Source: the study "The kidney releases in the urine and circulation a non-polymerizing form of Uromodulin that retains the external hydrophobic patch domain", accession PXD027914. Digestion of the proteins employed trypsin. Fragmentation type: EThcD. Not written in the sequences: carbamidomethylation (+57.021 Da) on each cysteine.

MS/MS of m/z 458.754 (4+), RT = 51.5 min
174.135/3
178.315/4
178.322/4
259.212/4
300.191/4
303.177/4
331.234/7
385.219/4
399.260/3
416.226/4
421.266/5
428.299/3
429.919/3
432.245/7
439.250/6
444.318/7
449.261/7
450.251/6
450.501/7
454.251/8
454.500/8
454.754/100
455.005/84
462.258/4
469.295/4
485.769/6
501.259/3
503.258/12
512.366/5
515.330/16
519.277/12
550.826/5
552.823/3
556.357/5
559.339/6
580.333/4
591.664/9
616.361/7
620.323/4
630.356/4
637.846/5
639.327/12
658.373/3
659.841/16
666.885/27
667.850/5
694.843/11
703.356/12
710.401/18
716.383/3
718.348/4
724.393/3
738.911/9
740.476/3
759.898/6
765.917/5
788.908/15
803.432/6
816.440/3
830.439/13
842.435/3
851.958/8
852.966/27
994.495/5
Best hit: REVLDDPKYGSQILAK - very strong, 99%
PTMs: none; Elemental formula: C81H134N22O26; Observed mass: 1830.987 Da
Annotation:
331.23 → y3
444.32 → y4
552.82 → y10^2+
667.85 → y12^2+
724.39 → y13^2+
428.30 → z4
556.36 → z5
432.25 → z8^2+
659.84 → z12^2+
716.38 → z13^2+
765.92 → z14^2+
830.44 → z15^2+
385.22 → b3
694.84 → b12^2+
501.26 → b13^3+
174.14 → c1
303.18 → c2
515.33 → c4
630.36 → c5
842.44 → c7
485.77 → c8^2+
639.33 → c11^2+
703.36 → c12^2+
759.90 → c13^2+
816.44 → c14^2+
851.96 → c15^2+
454.25 → prec-H2O^4+
454.50 → prec-NH3^4+